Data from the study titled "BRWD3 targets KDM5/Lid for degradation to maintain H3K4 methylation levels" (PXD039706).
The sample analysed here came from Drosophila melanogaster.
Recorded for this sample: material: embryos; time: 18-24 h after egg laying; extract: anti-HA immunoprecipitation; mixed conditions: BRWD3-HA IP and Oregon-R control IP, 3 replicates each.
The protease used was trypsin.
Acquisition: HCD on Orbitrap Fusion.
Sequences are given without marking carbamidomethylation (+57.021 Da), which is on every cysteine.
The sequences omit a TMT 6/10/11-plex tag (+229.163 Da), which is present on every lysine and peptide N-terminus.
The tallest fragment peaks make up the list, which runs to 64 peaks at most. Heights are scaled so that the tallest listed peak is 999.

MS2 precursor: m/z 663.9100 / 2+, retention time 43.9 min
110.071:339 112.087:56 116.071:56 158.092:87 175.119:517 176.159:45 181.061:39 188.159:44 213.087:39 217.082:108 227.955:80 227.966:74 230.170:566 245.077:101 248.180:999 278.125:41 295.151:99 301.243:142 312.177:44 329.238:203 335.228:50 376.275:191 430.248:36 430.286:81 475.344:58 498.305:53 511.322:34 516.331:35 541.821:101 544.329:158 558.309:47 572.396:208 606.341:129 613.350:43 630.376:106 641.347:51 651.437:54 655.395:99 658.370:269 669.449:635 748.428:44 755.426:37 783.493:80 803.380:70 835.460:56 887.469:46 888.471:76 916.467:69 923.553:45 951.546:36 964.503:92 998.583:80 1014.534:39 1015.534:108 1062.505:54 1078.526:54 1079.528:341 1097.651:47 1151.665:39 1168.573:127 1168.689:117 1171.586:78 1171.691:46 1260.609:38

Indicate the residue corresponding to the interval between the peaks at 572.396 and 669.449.
The gap equals 97.053 and corresponds to proline (P), which has a residue mass of 97.053.

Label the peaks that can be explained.
230.170 = tag ion, 301.243 = a1, 329.238 = b1, 335.228 = y4(2+), 376.275 = y1, 430.286 = b2, 475.344 = y2, 516.331 = a3, 544.329 = b3, 572.396 = y3, 630.376 = a4, 641.347 = b4-NH3, 651.437 = y4-H2O, 655.395 = precursor-NH3(2+), 658.370 = b4, 669.449 = y4, 755.426 = b5, 783.493 = y5, 923.553 = a7, 951.546 = b7, 998.583 = y7

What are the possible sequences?
1) VTNNPPVK: secure